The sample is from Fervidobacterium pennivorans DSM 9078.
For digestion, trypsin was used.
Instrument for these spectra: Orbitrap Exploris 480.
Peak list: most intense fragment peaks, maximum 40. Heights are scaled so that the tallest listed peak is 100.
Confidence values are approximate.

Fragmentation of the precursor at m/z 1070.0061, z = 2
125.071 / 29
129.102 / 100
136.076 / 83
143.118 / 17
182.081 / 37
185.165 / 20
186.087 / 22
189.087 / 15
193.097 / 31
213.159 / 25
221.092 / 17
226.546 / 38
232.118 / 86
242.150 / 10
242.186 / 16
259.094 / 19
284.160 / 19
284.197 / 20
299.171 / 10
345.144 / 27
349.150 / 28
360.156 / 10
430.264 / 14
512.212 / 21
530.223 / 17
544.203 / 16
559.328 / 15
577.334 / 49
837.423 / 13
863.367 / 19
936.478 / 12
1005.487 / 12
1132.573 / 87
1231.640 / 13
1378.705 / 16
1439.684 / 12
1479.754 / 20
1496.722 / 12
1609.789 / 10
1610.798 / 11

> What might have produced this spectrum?
TSIKFPFDQM[Oxidation]LDGIQGYY
Match probability: 99%

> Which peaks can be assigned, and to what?
| m/z | ion |
|---|---|
| 136.076 | imm(Y) |
| 182.081 | y(1) |
| 189.087 | b(2) |
| 284.160 | b(3)-H2O |
| 299.171 | int(GIQ) |
| 345.144 | y(2) |
| 349.150 | int(QGY) |
| 360.156 | int(PFD) |
| 430.264 | b(4) |
| 512.212 | y(4)-H2O |
| 530.223 | y(4) |
| 559.328 | b(5)-H2O |
| 577.334 | b(5) |
| 936.478 | b(8) |
| 1439.684 | b(12) |
| 1609.789 | b(14) |
| 1610.798 | b(14) M+1 |